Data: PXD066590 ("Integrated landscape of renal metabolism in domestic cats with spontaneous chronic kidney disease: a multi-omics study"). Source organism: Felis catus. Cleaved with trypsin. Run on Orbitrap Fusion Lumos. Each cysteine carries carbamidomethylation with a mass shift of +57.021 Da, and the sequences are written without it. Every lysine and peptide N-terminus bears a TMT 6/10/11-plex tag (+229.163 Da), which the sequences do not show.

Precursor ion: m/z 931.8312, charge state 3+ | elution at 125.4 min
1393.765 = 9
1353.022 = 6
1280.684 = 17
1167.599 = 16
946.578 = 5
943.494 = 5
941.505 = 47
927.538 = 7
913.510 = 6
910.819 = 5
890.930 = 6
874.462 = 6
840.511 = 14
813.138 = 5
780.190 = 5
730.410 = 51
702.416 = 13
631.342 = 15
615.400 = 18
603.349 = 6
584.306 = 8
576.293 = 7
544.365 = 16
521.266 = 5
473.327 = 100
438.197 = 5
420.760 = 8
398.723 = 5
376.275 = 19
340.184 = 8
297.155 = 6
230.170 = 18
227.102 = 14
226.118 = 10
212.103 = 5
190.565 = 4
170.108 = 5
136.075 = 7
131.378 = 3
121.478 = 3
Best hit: LQCVPNPELLQTEDSPQAAPK
Confidence in the match: 99%
Modifications: only the fixed ones | Molecular formula: C116[13C]8H203N29[15N]2O39S | Mass error: -2.4 ppm | Matched intensity: 82% | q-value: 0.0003 | Protein match: Protein VAC14 homolog (VAC14, A0ABI7WB28) | Residues: 718-738 | Taxon: Felis catus | Residues whose order the peaks leave open: L1-C3, P5-N6, P7-E8, Q11-D14, P16-Q17
Fragment ions: 212.103 -> PN internal | 226.118 -> PQ internal | 227.102 -> PE internal | 230.170 -> cleaved tag | 297.155 -> PQA internal | 340.184 -> PEL internal | 376.275 -> y1 | 420.760 -> y6(2+) | 438.197 -> PNPE internal | 473.327 -> y2 | 544.365 -> y3 | 603.349 -> a3 | 615.400 -> y4 | 631.342 -> b3 | 702.416 -> a4 | 730.410 -> b4 | 840.511 -> y6 | 913.510 -> a6 | 927.538 -> y7 | 941.505 -> b6 | 1167.599 -> b8 | 1280.684 -> b9 | 1393.765 -> b10